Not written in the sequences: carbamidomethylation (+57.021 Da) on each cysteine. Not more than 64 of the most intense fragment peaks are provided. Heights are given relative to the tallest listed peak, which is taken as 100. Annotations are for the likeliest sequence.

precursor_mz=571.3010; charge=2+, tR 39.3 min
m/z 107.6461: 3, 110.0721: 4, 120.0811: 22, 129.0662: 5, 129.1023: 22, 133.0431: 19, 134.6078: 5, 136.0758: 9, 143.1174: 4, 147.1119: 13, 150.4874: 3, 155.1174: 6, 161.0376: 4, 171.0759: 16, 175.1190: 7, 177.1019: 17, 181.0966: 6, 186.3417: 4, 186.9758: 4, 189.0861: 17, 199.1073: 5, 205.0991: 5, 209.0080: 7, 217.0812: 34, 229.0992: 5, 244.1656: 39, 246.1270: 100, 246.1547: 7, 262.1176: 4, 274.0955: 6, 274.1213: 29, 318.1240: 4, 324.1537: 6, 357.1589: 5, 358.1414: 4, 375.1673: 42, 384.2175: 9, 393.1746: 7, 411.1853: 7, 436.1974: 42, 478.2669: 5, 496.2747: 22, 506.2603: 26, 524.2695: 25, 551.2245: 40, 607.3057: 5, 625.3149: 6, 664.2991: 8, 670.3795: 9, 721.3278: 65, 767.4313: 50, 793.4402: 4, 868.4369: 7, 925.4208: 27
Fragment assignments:
147.1119: y1 +K
244.1656: y2 +P
670.3795: y6
767.4313: y7 +P
384.2175: y7²⁺
274.1213: b2 +CL
375.1673: b3 +T
129.1023: y1-H2O
357.1589: b3-H2O
133.0431: a1
246.1270: a2
324.1537: PPE internal
411.1853: PPES internal
524.2695: PPESI internal
Matches:
1) CLTPPESIPK [98%]
Formula: C50H84N12O16S | Error: +2.2 ppm | Cleavages seen: 5 of 9 | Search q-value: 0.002 | Protein: N-acetylgalactosamine-6-sulfatase (GALNS, P34059) | Observed mass: 1140.587 Da
Apparently also in the isolation window: TDGFGIDTCR, 2+, precursor 571.25. Ions: y1 175.1190, b2 217.0812, y3 436.1974, y4 551.2245, y6 721.3278, y8 925.4208

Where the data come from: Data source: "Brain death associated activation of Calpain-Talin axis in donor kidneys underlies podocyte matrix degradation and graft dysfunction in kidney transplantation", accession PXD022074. Sample from Homo sapiens. Sample conditions: run type: fraction series; material: kidney cortex biopsy, pooled; fraction: gel slice 21. Proteins were digested with trypsin. The instrument used was Q Exactive HF.